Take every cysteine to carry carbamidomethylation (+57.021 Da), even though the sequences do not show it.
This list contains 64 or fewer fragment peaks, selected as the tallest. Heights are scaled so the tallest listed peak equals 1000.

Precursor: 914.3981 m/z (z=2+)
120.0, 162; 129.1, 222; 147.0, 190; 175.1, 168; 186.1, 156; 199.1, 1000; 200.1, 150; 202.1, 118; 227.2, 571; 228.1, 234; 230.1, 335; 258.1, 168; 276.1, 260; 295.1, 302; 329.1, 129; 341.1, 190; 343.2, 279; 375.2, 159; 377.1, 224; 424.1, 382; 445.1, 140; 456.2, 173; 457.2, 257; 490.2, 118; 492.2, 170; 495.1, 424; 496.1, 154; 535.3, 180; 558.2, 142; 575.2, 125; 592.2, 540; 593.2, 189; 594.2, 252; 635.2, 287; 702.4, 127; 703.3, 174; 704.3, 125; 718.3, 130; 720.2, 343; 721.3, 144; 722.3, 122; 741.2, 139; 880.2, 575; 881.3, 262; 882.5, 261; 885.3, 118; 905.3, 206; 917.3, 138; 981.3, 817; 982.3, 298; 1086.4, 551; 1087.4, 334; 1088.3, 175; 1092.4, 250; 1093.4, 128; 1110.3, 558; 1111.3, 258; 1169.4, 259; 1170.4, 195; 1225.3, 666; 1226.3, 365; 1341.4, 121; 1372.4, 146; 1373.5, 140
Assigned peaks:
mz,ion
147.0,y1 +K
276.1,y2 +E
375.2,y3 +V
535.3,y4 +C
592.2,y5 +G
720.2,y6 +Q
880.2,y7 +C
981.3,y8 +T
1110.3,y9 +E
1225.3,y10 +D
1372.4,y11 +F
227.2,b2 +IL
341.1,b3 +N
456.2,b4 +D
718.3,b6 +FD
129.1,y1-18
258.1,y2-18
1092.4,y9-18
199.1,a2
575.2,a5
905.3,p-18^2+
120.0,Imm-F
593.2,y5 M+1
721.3,y6 M+1
881.3,y7 M+1
982.3,y8 M+1
1111.3,y9 M+1
1226.3,y10 M+1
1373.5,y11 M+1
Peptide candidates:
1. ILNDFDETCQGCVEK (confidence 99%)
Molecular formula: C75H118N20O29S2
Theoretical neutral mass: 1826.7815 Da
Bond coverage: 13 of 14
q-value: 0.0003
Protein match: Mesencephalic astrocyte-derived neurotrophic factor homolog (A0A913X2Y7)
Neutral mass: 1826.782 Da

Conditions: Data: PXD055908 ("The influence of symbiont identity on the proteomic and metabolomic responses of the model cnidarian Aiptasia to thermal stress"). Source organism: Exaiptasia diaphana. Sample details: material: host tissue fraction (symbionts removed). Digestion was done with trypsin. Spectra were recorded on Orbitrap Fusion Lumos using HCD fragmentation. Fragments were measured at unit resolution, so match them within 0.5 m/z.